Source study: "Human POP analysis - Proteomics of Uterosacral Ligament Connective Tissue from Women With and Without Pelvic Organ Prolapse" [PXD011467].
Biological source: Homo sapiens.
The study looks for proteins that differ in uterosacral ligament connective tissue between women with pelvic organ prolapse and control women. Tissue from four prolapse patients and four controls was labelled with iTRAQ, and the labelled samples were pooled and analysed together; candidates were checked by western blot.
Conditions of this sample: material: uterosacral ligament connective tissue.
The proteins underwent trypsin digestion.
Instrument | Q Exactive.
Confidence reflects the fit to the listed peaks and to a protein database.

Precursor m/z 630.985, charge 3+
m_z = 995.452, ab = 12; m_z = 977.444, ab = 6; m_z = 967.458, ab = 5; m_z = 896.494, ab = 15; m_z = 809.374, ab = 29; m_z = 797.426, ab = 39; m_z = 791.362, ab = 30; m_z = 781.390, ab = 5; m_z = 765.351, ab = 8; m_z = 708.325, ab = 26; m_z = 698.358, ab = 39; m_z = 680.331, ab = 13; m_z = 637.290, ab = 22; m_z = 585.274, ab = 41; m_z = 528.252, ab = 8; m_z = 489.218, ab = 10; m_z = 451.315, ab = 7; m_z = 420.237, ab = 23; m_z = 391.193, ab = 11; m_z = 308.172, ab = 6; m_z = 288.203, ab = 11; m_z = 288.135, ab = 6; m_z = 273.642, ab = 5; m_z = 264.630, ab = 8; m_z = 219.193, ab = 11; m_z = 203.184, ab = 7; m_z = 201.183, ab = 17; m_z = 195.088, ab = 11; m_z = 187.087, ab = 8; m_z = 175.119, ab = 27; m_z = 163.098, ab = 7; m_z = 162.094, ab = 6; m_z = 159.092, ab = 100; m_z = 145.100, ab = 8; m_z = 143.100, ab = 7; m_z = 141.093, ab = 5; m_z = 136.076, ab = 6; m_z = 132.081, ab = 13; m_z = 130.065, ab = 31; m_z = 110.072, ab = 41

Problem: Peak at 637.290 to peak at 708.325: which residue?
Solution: Here the gap is 71.035, a match for alanine (A) with its residue mass of 71.037.

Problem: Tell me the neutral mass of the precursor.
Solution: Taking the proton mass 1.00728 off the m/z and then multiplying by 3 gives 1889.933 Da.

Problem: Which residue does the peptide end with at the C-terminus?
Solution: R, arginine.

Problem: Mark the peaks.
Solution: 175.12: y1 +R, 391.19: y3 +SE, 528.25: y4 +H, 264.63: y4++, 585.27: y5 +G, 698.36: y6 +L, 797.43: y7 +V, 896.49: y8 +V, 420.24: b1 +[iTRAQ8plex]-D, 637.29: b3 +C[Carbamidomethyl]G, 708.33: b4 +A, 809.37: b5 +T, 995.45: b6 +W, 791.36: b5-H2O, 977.44: b6-H2O, 680.33: a4, 967.46: a6, 195.09: internal-GH, 288.14: internal-TW, 308.17: internal-LGH, 110.07: imm. H, 159.09: imm. W

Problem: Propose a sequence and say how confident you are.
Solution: [iTRAQ8plex]-DC[Carbamidomethyl]GATWVVLGHSER 99%

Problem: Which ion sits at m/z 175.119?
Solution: The identity of the m/z 175.119 peak is y1: the last residue (R), charge 1+.

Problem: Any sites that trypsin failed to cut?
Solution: It has none.

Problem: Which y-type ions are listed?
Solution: y1, y3, y4, y5, y6, y7 and y8.